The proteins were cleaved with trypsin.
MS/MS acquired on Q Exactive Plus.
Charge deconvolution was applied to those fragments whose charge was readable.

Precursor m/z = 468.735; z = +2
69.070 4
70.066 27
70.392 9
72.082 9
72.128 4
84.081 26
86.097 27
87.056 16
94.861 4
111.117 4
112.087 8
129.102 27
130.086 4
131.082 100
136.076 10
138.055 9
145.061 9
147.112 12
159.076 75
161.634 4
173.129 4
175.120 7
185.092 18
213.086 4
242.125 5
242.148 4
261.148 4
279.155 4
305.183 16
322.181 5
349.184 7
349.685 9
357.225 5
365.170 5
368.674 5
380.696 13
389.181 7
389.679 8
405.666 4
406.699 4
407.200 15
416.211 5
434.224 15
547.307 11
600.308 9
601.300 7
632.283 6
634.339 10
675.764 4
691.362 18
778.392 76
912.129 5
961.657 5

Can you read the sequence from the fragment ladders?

The precursor m/z of 468.735 at charge 2+ translates to a neutral mass of 935.455 Da.

y series, reading in from the C-terminus, initial value water plus a proton (19.018):
y1 147.112: +128.094 = K
y3 305.183: +158.071 = a gap, perhaps A + S, or G + T
y4 434.224: +129.041 = E
y5 547.307: +113.083 = L/I
y6 634.339: +87.032 = S
y7 691.362: +57.023 = G
y8 778.392: +87.030 = S
Step from the final y ion to the whole peptide (MH+): 158.07 = a gap, perhaps A + S, or G + T

Series: b; read from: N-terminus; start: a proton (1.007):
b2 159.076: +158.069 = a gap, perhaps A + S, or G + T
b? 632.283: +473.207 = a gap of unknown composition
Step from the final b ion to the whole peptide (MH+ - H2O): 286.17 = a gap of unknown composition

From these steps alone: [158.069]SGSLE[158.071]K. L stands for leucine or isoleucine, which have the same mass.

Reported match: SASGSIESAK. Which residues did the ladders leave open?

158.069 = SA (calculated 158.069)
158.071 = SA (calculated 158.069)
Total: 935.456 Da calculated, 935.455 Da from the precursor.

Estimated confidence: 0.99
Peak annotations: 84.081 Imm-K-NH3, 86.097 Imm-L/I, 129.102 y(1)-H2O, 130.086 y(1)-NH3, 131.082 a(2), 145.061 int(SG), 147.112 y(1), 159.076 b(2), 305.183 y(3), 380.696 y(8)-H2O++, 416.211 y(4)-H2O, 434.224 y(4), 547.307 y(5), 632.283 b(7), 634.339 y(6), 691.362 y(7), 778.392 y(8)